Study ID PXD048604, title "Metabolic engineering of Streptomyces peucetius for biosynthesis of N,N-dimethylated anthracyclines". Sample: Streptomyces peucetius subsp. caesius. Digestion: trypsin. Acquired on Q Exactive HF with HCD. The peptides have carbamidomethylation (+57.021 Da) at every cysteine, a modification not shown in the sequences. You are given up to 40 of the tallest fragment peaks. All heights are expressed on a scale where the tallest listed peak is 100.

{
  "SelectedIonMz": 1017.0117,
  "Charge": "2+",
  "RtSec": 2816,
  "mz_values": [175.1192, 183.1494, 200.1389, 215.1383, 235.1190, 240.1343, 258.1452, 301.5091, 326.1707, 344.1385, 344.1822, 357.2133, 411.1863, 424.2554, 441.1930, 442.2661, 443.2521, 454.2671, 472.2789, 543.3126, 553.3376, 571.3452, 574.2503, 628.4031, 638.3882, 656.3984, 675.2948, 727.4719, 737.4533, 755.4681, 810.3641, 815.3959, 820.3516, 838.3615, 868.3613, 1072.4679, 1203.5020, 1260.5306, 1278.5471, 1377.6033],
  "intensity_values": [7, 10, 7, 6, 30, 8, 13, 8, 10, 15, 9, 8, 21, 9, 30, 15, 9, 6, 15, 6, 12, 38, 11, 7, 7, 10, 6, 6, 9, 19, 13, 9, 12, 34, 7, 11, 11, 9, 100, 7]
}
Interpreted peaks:
* 344.1385 = y3
* 441.1930 = y4
* 868.3613 = y7
* 1278.5471 = y11
* 1377.6033 = y12
* 442.2661 = b4
* 543.3126 = b5
* 656.3984 = b6
* 755.4681 = b7
* 1260.5306 = y11-H2O
* 424.2554 = b4-H2O
* 638.3882 = b6-H2O
* 737.4533 = b7-H2O
* 628.4031 = a6
* 727.4719 = a7
* 215.1383 = internal TL
* 235.1190 = internal PH
* 240.1343 = internal KE-H2O
* 258.1452 = internal KE
* 326.1707 = internal ETL-H2O
* 344.1822 = internal ETL
* 411.1863 = internal PPTD
* 443.2521 = internal ETLV
* 472.2789 = internal IKET
* 574.2503 = internal PPTDY
* 675.2948 = internal PPTDYT
Peptide candidates:
1. AIKETLVPPTDYTYPHMG (good, 90%)
Mods: none; Monoisotopic mass: 2031.9976 Da; Bonds covered: 7 of 17; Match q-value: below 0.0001; Precursor neutral mass: 2032.009 Da; Order not fixed by the main ion series: A1-E4, P8-D11, Y12-Y14, H16-G18